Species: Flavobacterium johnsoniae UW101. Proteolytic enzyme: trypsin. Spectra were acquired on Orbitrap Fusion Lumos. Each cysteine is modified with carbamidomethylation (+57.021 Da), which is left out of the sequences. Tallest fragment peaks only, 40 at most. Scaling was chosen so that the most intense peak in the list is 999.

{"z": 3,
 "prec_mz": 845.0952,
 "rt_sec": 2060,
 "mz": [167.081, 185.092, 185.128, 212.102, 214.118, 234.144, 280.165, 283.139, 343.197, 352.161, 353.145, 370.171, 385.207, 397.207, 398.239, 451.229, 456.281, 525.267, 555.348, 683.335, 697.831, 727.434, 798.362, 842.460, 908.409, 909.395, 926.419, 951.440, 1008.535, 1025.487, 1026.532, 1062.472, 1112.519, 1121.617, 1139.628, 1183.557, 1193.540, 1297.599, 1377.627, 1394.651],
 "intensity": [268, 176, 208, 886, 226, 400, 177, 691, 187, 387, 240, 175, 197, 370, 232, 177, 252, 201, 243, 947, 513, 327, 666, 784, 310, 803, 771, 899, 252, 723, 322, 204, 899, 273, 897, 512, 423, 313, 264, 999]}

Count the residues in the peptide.
24 residues long.

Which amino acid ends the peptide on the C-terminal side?
K = lysine.

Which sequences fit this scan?
VKDIVTADPSLPNASVQN(deam)GTQYSK
ID confidence: 0.99
Other possibilities: none close

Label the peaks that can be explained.
234.144 y2, 397.207 y3, 525.267 y4, 683.335 y6, 798.362 y7, 926.419 y8, 1025.487 y9, 1112.519 y10, 1183.557 y11, 1297.599 y12, 1394.651 y13, 697.831 y13++, 343.197 b3, 456.281 b4, 555.348 b5, 727.434 b7, 842.460 b8, 1139.628 b11, 908.409 y8-H2O, 909.395 y8-NH3, 1377.627 y13-NH3, 1008.535 b10-H2O, 1121.617 b11-H2O, 167.081 internal PS-H2O, 185.092 internal PS, 212.102 internal PN, 283.139 internal PNA, 370.171 internal PNAS

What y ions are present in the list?
y2, y3, y4, y6, y7, y8, y9, y10, y11, y12 and y13.

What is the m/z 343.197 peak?
The ion b3 gives the peak at m/z 343.197; it corresponds to the first 3 residues (VKD), charge 1+.

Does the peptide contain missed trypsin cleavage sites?
1: after K2.